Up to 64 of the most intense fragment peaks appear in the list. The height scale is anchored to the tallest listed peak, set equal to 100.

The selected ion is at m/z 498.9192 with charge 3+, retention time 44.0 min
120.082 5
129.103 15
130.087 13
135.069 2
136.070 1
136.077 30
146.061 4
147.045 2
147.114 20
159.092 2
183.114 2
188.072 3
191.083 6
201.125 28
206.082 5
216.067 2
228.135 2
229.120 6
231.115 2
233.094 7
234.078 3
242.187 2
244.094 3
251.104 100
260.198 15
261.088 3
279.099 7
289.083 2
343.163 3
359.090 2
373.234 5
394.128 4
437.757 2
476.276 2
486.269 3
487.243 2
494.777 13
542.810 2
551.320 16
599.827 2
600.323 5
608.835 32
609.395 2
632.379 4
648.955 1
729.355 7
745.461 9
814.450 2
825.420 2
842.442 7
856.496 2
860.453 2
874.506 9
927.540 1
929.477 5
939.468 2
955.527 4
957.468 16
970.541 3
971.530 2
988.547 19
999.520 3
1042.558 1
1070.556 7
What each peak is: y1 +K (147.114), y2 +L (260.198), y4 +SE (476.276), y5 +R (632.379), y6 +I (745.461), y6++ (373.234), y7 +E (874.506), y7++ (437.757), y8 +N (988.547), y8++ (494.777), y9++ +L (551.320), y10++ +D (608.835), b2 +DY (279.099), b3 +D (394.128), y1-H2O (129.103), y1-NH3 (130.087), y2-H2O (242.187), y7-H2O (856.496), y8-H2O (970.541), y8-NH3 (971.530), y8-NH3++ (486.269), y9-NH3++ (542.810), y10-H2O++ (599.827), y10-NH3++ (600.323), b2-H2O (261.088), a2 (251.104), DL-CO internal (201.125), LN internal (228.135), DL internal (229.120), NE internal (244.094), DLN internal (343.163), Y immonium (136.077)
Rank 1: DYDLNEIRSELK
Match confidence: secure, 99%
PTMs: none | Calculated mass: 1493.7362 Da | Mass error: -0.3 ppm | Intensity explained: 77% | From protein: AT-rich interactive domain-containing protein 4A isoform X2 (LOC113504862, A0A7E5WQX1) | Species: Trichoplusia ni | Precursor neutral mass: 1493.736 Da | Order not shown by the fragments: D1-Y2, S9-E10

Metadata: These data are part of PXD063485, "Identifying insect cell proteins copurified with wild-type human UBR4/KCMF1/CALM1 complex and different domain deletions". The biological source of the sample is Trichoplusia ni. Sample details: strain: High Five cells; material: purified recombinant human UBR4/KCMF1/CALM1 complex with copurified insect proteins; extract: HisTrap affinity and size-exclusion purification. The protease used was trypsin. Spectra were acquired by HCD fragmentation; the instrument was Orbitrap Exploris 480.